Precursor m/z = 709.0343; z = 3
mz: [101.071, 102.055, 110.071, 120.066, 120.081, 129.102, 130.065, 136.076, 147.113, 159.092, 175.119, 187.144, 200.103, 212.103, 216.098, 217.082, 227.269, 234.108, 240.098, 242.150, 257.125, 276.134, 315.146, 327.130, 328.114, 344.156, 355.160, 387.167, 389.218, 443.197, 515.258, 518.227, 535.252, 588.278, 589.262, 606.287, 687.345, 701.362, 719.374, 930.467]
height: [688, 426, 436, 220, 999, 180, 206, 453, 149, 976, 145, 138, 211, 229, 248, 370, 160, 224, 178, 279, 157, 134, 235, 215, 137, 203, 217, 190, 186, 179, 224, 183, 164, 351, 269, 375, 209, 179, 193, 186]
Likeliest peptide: QATAYALQTLWQQFLQNT 0.90
Monoisotopic mass: 2124.0640 Da
Precursor mass error: +8.0 ppm
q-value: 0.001
Neutral mass: 2124.081 Da
Stretches of unproven order: Q1-A2, T3-Y5, Q8-Q16
Identified fragments: Imm-F at 120.08, Imm-W at 159.09, a1 at 101.07, Imm-Y at 136.08, y1-H2O at 102.06, b6 at 606.29, y2-NH3 at 217.08, b6-H2O at 588.28, internal LQ at 242.15, b6-NH3 at 589.26, y2-H2O at 216.10, internal WQ at 315.15, y2 at 234.11, y1 at 120.07, b4-NH3 at 355.16, b2 at 200.10, y3-H2O at 344.16, b7 at 719.37, internal QFL at 389.22, b9-H2O at 930.47, b5-NH3 at 518.23, b7-H2O at 701.36, b5 at 535.25, internal QQ at 257.13, internal QF at 276.13

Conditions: Proteins were subjected to digestion with trypsin. Tandem mass spectra were obtained by HCD.